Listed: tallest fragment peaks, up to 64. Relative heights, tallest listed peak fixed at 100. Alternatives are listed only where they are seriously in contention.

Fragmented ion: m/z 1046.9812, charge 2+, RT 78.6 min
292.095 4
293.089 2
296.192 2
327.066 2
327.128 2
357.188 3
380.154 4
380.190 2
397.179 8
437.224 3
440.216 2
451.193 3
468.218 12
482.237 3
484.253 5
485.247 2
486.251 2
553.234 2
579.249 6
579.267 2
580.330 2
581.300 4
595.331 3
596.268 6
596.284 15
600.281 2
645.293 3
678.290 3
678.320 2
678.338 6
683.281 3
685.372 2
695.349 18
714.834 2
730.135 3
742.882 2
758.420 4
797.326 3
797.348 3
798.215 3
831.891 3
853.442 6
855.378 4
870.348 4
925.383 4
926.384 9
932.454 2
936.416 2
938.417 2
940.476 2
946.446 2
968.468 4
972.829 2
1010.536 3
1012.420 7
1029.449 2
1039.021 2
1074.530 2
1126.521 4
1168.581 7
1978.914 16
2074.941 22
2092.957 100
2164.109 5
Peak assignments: 683.281 -> y5, 797.326 -> y6, 925.383 -> y8, 1012.420 -> y9, 1978.914 -> y18, 397.179 -> b4, 468.218 -> b5, 596.284 -> b6, 695.349 -> b7, 855.378 -> b8, 968.468 -> b9, 1168.581 -> b11, 380.154 -> b4-NH3, 451.193 -> b5-NH3, 579.249 -> b6-NH3, 678.320 -> b7-NH3, 2092.957 -> parent, 482.237 -> PNAAQ internal
Proposed sequence: NPNAAQVC[Carbamidomethyl]ILSGANMDFDR
Confidence: 99%
Lower-ranked matches: none
Theoretical neutral mass: 2091.9466 Da
Backbone bonds with an ion: 11 of 18
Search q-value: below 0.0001
Source protein: Threonine dehydratase, mitochondrial (SPBC1677.03c, O94634)
Protein positions: 391-409
Species: Schizosaccharomyces pombe
Measured neutral mass: 2091.948 Da
Order not shown by the fragments: P2-A4, G12-A13, M15-R19

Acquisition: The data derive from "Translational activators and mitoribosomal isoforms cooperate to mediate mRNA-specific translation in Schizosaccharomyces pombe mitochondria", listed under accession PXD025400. Species sampled: Schizosaccharomyces pombe 927. Sample details: material: mitochondria; extract: anti-cMyc immunoprecipitate. Digestion enzyme: trypsin. Analysis was carried out on timsTOF Pro.